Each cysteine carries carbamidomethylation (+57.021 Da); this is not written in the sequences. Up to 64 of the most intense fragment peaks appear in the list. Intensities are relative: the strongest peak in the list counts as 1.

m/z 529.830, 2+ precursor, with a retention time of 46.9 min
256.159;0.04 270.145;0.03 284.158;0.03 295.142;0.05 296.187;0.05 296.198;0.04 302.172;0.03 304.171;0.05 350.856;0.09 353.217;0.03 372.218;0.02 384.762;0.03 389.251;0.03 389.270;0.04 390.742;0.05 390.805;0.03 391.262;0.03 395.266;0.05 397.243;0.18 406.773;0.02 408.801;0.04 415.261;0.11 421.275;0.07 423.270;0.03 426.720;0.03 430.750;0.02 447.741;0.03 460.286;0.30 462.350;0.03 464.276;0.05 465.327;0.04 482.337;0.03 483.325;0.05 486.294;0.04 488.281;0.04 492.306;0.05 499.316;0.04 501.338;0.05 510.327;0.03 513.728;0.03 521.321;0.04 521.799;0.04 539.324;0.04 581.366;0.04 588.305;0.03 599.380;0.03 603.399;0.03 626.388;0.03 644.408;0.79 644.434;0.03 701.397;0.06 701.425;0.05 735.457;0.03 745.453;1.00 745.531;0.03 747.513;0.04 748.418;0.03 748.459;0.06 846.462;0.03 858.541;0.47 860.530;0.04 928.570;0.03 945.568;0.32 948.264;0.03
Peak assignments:
745.453	y7
644.408	y6
858.541	y8
945.568	y9
460.286	y4
397.243	b4-18
415.261	b4
464.276	y9-18^2+
521.321	p-17^2+
581.366	b6-18
296.198	b3-18
626.388	y6-18
302.172	internal-SLT
284.158	internal-SLT-18
510.327	b5-18
599.380	b6
389.251	y3
372.218	y3-17
Putative peptide: LSLTLAALTR
Assignment confidence: 0.99
Runners-up: none
Modified residues: none
Explained intensity: 67%
Backbone bonds with an ion: 6 of 9
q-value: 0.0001
Source protein: 6-phosphogluconolactonase (pgl, Q9A6N1)

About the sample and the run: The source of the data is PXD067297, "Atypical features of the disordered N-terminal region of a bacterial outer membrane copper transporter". The sample was obtained from Caulobacter vibrioides NA1000. Recorded for this sample: strain: NA1000; medium: PYE. The digest was prepared with trypsin. What were the spectra measured on? timsTOF Pro.